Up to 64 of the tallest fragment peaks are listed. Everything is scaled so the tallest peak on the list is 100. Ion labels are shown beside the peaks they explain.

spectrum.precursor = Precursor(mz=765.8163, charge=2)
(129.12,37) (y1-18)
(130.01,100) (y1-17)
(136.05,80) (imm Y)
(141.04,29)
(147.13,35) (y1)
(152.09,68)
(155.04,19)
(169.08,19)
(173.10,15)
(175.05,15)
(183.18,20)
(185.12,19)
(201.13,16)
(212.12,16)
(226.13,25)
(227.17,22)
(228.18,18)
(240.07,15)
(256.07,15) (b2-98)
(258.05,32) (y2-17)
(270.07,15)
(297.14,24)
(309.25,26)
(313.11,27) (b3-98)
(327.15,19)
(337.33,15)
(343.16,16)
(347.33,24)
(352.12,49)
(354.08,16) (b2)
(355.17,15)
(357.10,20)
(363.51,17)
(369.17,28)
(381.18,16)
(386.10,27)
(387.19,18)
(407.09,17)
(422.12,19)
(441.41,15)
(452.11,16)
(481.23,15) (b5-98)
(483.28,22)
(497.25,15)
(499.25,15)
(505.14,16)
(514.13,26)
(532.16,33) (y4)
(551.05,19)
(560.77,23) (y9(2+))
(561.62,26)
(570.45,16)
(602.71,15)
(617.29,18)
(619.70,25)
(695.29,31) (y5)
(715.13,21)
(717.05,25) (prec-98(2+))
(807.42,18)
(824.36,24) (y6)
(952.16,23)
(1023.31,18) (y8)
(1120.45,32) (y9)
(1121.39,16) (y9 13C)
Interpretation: S[Phospho]WGPAQEYQEQK
Conf.: high, 99%
Also possible: none close
Formula: C64H92N17O25P
Monoisotopic mass: 1529.6188 Da
Bonds covered: 7 of 11
Observed mass: 1529.618 Da
Order not fixed by the main ion series: S1-W2, A5-Q6, Q9-Q11

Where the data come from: The analysed material came from Mus musculus. Recorded for this sample: material: endothelial cells; extract: phosphopeptide enrichment, TiO2. The mass spectrometer was Orbitrap Fusion Lumos. Fragment tolerance: 0.5 m/z.